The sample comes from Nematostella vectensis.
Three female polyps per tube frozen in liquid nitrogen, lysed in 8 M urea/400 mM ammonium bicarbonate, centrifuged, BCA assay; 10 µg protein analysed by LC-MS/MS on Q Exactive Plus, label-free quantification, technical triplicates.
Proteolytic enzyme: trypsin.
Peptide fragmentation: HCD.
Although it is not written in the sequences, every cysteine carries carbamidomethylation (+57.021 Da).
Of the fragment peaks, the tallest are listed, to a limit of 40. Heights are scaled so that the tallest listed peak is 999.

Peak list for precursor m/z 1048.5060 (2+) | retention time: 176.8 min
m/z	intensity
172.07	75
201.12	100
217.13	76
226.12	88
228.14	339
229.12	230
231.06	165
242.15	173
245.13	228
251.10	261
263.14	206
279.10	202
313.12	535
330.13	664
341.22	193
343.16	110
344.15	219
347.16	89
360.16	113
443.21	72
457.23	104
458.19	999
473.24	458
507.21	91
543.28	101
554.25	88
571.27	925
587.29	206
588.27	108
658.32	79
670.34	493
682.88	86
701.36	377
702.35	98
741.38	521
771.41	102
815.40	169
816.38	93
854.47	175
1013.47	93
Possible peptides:
* DDVQIVAINDPFIDLDYM - 0.99
Modified residues: none; Formula: C94H142N20O32S; Theoretical neutral mass: 2094.9820 Da; Precursor mass error: +7.4 ppm; Explained intensity: 84%; Cleavages seen: 9 of 17; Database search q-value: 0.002; Organism: Nematostella vectensis; Observed mass: 2094.997 Da; Specificity: one end was not made by the enzyme
Peak assignments: 458.19 (b4), 571.27 (b5), 330.13 (b3), 313.12 (y2), 741.38 (b7), 670.34 (b6), 473.24 (DPFI internal), 701.36 (PFIDLD internal), 228.14 (VQ internal), 251.10 (DY-CO internal), 229.12 (ID internal), 245.13 (PF internal), 344.15 (DLD internal), 279.10 (DY internal), 341.22 (VQI internal), 854.47 (b8), 242.15 (QI internal), 231.06 (b2), 360.16 (DPF internal), 343.16 (DVQ internal), 457.23 (IDLD internal), 543.28 (a5), 201.12 (ID-CO internal), 1013.47 (y8), 507.21 (DLDY internal), 217.13 (PF-CO internal)